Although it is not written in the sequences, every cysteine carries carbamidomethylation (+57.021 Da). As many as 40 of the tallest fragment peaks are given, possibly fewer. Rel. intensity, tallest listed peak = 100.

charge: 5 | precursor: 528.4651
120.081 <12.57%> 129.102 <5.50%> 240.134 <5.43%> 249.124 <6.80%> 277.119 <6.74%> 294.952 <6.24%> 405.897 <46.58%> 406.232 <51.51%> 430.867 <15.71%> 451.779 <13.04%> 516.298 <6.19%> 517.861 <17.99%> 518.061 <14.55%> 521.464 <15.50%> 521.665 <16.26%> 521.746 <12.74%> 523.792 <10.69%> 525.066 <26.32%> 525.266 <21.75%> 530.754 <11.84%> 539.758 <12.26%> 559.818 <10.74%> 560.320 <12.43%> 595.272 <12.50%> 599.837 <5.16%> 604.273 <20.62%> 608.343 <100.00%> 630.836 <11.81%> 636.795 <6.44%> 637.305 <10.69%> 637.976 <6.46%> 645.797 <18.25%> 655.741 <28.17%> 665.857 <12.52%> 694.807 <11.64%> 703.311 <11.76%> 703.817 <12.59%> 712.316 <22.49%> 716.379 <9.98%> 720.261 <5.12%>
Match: EKEKPSYDTETDPSEGLMNVLKK 90%
Formula: C113H184N28O42S
Theoretical neutral mass: 2637.2844 Da
Share of listed intensity explained: 60%
Backbone bonds with an ion: 7 of 22
From protein: Calcyclin-binding protein (CACYBP, Q9HB71)
Stretches of unproven order: E1-T9, G16-K23
Ions assigned: 451.779 -> y(8)++ | 516.298 -> y(9)++ | 559.818 -> y(10)++ | 608.343 -> y(11)++ | 405.897 -> y(11)+++ | 665.857 -> y(12)++ | 716.379 -> y(13)++ | 539.758 -> b(9)++ | 604.273 -> b(10)++ | 712.316 -> b(12)++ | 129.102 -> y(1)-H2O | 240.134 -> b(2)-H2O | 530.754 -> b(9)-H2O++ | 595.272 -> b(10)-H2O++ | 645.797 -> b(11)-H2O++ | 703.311 -> b(12)-H2O++ | 406.232 -> y(11)+++ isotope | 560.320 -> y(10)++ isotope | 703.817 -> b(12)-H2O++ isotope

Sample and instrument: Species of origin: Homo sapiens. Proteins were cut into peptides with trypsin. The peptide ions were fragmented by HCD.